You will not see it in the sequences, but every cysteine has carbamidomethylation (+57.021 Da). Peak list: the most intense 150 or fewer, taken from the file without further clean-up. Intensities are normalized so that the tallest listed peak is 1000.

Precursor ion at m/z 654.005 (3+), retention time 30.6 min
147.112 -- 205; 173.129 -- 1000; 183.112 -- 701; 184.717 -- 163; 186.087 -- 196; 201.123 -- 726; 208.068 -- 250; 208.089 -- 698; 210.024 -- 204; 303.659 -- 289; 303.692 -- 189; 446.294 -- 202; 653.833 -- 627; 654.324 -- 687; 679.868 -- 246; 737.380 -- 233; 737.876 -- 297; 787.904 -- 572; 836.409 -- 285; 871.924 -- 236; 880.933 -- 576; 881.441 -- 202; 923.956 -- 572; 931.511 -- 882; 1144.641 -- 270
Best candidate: LSANTDDVNVNAGKDVTVK, probability 0.99
Chemical formula: C81H138N24O32; Theoretical neutral mass: 1958.9909 Da; Cleavages seen: 9 of 18; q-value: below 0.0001; Neutral mass: 1958.993 Da; Stretches of unproven order: A3-N4, D7-V8, N9-V10, N11-D15, V16-V18
Annotated peaks: {"147.112": "y1", "446.294": "y4", "931.511": "y9", "1144.641": "y11", "679.868": "y13^2+", "737.380": "y14^2+", "787.904": "y15^2+", "923.956": "y18^2+", "201.123": "b2", "836.409": "y16-NH3^2+", "871.924": "y17-NH3^2+", "183.112": "b2-H2O", "173.129": "a2", "186.087": "AN internal", "737.876": "y14^2+ M+1"}

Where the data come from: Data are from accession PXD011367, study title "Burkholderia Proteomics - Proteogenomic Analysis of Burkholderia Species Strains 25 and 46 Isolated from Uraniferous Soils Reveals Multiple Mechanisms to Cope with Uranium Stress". The sample was obtained from Burkholderia sp. H5.7(2011). Two Burkholderia strains isolated from uranium-contaminated soil were grown in microcosms with or without uranyl nitrate to study how they cope with uranium stress. Cell proteomes from treated and untreated cultures at day 1, the time of maximum uranium depletion, were compared by label-free shotgun proteomics alongside genome sequencing. Sample conditions: strain: SRS-46; genome: SAMN08567954; material: cells; treatment: untreated (no uranium); dose: 0 µM uranium; time: 1 day; medium: 4 M medium with 0.04% yeast extract. Enzyme used for proteolysis: trypsin. Instrument for these spectra: Q Exactive.